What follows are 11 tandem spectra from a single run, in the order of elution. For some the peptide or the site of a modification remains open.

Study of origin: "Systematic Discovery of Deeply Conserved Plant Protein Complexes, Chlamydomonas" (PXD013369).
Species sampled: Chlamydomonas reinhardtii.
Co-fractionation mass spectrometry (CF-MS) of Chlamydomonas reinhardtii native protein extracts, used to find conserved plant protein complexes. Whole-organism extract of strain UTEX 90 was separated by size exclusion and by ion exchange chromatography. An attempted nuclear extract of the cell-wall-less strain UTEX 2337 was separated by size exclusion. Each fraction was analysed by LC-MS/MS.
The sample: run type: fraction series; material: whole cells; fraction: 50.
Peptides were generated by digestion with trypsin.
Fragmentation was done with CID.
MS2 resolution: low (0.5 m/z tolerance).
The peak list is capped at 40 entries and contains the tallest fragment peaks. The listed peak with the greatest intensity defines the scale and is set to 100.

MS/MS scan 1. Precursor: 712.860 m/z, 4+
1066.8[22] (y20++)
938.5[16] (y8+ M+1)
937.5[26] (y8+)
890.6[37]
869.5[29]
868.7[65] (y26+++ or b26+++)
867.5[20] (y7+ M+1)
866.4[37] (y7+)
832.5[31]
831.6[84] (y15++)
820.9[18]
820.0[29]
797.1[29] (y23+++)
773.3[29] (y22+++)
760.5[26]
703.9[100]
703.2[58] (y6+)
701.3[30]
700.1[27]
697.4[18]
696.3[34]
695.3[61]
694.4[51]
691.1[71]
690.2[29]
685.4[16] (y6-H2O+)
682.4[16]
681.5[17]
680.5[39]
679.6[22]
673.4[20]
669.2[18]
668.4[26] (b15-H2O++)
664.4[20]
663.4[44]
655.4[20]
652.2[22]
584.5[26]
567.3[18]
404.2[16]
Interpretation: QDGSAAGKPSASKPAESLNLAYESDKPK selected as M+2
Reliability: highly likely, 90%

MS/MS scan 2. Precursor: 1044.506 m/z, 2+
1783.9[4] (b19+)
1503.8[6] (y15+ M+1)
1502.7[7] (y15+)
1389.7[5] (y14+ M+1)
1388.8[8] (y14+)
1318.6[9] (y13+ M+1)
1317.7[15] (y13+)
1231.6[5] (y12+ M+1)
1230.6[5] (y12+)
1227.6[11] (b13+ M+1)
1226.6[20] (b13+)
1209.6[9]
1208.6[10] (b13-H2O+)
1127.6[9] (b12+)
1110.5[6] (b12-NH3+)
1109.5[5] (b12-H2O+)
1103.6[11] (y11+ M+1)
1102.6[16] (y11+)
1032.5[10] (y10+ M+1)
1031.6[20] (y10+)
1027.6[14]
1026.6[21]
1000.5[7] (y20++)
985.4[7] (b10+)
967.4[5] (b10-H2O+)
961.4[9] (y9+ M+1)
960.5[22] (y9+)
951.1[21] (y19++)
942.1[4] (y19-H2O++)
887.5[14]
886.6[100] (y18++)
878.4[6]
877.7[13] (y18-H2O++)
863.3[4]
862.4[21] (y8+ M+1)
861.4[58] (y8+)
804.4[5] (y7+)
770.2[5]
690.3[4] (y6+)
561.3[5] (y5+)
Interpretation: SVEPATNASQAAVGNESAVER selected as M+1
Reliability: almost certain, 99%

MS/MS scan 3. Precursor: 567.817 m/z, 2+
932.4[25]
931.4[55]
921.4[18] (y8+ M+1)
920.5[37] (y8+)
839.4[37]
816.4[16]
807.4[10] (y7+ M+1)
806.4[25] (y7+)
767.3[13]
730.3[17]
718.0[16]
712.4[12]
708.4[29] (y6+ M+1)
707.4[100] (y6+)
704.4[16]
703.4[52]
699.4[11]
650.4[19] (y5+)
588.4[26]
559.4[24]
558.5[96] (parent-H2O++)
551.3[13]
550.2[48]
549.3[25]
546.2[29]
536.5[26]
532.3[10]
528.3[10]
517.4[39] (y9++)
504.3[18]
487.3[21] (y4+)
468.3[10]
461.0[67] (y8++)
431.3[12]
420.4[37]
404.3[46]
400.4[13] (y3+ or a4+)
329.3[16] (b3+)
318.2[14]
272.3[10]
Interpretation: TLNVGYSKPR
Reliability: almost certain, 99%

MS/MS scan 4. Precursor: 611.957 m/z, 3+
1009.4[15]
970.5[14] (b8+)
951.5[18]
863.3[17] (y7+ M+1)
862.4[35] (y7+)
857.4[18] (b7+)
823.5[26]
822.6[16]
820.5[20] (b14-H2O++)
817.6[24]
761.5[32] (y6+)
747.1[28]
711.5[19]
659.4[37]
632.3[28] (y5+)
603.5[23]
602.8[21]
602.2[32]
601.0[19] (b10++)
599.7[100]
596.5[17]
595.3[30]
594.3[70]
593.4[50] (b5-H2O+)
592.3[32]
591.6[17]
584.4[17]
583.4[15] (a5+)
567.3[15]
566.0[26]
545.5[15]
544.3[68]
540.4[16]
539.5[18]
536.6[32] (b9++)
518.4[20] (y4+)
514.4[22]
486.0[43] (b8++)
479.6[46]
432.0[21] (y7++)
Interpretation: ERLPDDMLTENDEVR selected as M+2
Reliability: more likely than not, 70%
Next best: something unlisted - less likely, 30%

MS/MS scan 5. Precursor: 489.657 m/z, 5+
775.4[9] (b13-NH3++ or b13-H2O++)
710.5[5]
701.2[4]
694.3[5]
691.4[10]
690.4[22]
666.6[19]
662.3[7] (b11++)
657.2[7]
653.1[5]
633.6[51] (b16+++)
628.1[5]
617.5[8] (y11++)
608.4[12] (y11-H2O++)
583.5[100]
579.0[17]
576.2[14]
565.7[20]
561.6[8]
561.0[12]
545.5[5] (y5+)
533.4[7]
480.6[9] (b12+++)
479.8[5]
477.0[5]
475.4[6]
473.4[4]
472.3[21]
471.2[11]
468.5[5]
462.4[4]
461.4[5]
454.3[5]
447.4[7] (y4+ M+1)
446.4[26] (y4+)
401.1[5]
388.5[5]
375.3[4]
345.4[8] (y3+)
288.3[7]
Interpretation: LAEIMKEHWANDKEMAVTVVK selected as M+2
Reliability: almost certain, 99%

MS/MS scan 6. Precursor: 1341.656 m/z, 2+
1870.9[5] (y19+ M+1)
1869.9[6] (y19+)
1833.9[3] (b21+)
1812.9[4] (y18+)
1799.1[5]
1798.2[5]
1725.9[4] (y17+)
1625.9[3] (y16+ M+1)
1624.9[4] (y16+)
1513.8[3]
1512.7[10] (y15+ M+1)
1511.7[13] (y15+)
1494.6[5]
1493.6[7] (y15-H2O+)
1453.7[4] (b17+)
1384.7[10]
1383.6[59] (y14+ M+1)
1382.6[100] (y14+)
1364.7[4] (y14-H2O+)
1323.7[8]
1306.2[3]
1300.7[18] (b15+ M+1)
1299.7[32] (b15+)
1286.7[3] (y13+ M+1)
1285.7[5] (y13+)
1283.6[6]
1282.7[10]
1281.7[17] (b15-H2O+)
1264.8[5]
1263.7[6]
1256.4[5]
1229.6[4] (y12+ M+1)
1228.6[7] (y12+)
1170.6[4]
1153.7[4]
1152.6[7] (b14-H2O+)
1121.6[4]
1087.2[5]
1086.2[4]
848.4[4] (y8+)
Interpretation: VAGGGVTAAQGSTLEPGPPSVADDAVDSR selected as M+1
Reliability: highly likely, 90%

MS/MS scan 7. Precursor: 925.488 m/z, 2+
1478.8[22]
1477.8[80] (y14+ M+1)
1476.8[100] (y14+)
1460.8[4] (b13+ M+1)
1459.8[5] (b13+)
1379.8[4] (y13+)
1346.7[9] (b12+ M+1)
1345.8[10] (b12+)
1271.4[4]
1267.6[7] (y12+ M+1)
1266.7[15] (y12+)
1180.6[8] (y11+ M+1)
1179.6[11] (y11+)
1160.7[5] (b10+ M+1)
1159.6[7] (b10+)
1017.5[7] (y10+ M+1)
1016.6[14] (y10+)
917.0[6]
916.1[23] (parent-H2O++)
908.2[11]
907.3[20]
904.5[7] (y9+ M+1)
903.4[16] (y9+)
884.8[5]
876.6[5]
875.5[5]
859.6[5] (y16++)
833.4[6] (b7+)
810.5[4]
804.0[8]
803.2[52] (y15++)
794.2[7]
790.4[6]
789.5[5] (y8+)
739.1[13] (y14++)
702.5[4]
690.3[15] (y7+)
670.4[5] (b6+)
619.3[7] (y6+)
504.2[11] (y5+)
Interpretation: MIKPLSYLNVADNSGAR selected as M+1
Reliability: almost certain, 99%

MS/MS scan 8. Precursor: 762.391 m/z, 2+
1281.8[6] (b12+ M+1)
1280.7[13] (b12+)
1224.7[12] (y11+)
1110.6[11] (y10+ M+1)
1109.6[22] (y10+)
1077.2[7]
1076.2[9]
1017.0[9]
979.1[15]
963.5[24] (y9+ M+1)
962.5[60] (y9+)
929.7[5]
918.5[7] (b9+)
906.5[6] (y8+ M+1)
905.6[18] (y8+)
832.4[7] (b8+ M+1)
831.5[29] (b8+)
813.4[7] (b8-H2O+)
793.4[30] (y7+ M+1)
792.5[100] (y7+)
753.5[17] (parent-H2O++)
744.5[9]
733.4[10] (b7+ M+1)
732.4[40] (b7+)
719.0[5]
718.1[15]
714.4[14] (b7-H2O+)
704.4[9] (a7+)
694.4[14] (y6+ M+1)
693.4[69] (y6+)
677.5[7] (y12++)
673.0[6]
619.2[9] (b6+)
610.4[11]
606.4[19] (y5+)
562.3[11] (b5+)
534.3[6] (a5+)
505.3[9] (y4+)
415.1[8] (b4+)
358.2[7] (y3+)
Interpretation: LGEDFGIVSTFNPK
Reliability: almost certain, 99%

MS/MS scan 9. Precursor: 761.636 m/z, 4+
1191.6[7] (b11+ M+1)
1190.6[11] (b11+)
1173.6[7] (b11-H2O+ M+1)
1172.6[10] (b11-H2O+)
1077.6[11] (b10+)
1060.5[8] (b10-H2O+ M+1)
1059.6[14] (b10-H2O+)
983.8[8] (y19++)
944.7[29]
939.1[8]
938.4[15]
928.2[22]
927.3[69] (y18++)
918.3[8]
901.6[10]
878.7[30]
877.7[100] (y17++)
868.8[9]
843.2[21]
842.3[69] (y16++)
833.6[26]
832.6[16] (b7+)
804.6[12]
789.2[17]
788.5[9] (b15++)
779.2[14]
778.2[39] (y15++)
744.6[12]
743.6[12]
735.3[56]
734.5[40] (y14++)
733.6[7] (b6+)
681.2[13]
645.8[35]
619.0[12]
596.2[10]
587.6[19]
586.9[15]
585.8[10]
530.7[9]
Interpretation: VLEFDEVSGTLVAQSGC[+57.0215]VLAALDEHVGAR selected as M+1
Reliability: highly likely, 90%

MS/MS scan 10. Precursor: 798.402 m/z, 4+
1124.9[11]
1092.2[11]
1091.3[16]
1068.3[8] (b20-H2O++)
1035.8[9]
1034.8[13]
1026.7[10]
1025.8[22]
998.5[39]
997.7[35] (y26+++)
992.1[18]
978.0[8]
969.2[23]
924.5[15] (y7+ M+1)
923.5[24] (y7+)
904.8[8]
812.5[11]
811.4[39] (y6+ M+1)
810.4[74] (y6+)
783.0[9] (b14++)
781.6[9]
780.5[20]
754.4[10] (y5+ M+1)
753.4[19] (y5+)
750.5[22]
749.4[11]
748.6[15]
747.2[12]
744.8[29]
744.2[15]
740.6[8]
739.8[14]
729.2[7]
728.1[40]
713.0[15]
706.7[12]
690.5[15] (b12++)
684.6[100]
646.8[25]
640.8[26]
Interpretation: VVPLFETLDDLHNAPGTMTTLLGNDWYR selected as M+2
Reliability: highly likely, 90%

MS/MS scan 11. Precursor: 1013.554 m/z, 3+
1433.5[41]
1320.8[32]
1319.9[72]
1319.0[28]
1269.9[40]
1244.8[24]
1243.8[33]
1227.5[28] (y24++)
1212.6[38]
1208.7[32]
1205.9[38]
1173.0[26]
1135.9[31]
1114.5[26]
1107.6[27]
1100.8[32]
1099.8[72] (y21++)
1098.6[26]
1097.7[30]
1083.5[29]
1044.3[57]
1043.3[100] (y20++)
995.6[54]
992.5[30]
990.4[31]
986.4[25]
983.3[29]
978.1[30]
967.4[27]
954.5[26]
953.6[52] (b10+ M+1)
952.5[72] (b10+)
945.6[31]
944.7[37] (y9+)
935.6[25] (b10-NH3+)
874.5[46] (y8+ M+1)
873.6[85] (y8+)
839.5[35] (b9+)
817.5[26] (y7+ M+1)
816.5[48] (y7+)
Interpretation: DVANAILAALPANDLISETSLAGPGFINIR selected as M+2
Reliability: about even, 60%
Next best: something unlisted - about even, 40%